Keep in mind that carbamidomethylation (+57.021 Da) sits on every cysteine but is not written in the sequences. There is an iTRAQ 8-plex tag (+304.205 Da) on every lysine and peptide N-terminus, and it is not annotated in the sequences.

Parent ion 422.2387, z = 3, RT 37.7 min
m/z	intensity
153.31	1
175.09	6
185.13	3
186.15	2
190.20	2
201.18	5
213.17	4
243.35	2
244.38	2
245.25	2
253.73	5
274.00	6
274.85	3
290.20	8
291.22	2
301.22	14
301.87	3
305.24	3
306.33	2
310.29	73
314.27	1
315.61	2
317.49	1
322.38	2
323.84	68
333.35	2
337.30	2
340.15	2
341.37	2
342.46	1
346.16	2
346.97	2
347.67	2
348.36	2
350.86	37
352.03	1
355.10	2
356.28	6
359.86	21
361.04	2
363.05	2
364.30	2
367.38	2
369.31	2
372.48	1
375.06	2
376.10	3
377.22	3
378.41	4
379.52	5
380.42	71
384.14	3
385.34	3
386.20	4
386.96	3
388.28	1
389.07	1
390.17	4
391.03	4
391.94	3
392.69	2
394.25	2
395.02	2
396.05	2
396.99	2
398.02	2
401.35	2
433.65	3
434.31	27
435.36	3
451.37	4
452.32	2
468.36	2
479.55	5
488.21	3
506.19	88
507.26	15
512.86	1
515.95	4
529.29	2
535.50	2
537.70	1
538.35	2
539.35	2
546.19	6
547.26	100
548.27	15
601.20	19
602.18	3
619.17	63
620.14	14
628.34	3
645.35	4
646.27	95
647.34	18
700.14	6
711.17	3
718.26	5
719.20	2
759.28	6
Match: EIVLSEDR (uncertain) / ELVLSEDR (uncertain)
Explained peaks for the first candidate:
* 175.09 = y1
* 290.20 = y2
* 506.19 = y4
* 619.17 = y5
* 310.29 = y5++
* 718.26 = y6
* 359.86 = y6++
* 434.31 = b1
* 547.26 = b2
* 646.27 = b3
* 323.84 = b3++
* 380.42 = b4++
* 601.20 = y5-H2O
* 301.22 = y5-H2O++
* 435.36 = b1 13C
* 507.26 = y4 13C
* 548.27 = b2 13C
* 602.18 = y5-H2O 13C
* 620.14 = y5 13C
* 647.34 = b3 13C
* 719.20 = y6 13C

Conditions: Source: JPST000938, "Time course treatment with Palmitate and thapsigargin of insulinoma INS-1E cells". Sample species: Rattus rattus. Recorded for this sample: material: INS-1E insulinoma cells; strain: INS-1E. Cleaved with trypsin. Which instrument and fragmentation? LTQ Orbitrap Velos and CID. Fragment m/z values are accurate only to about 0.5.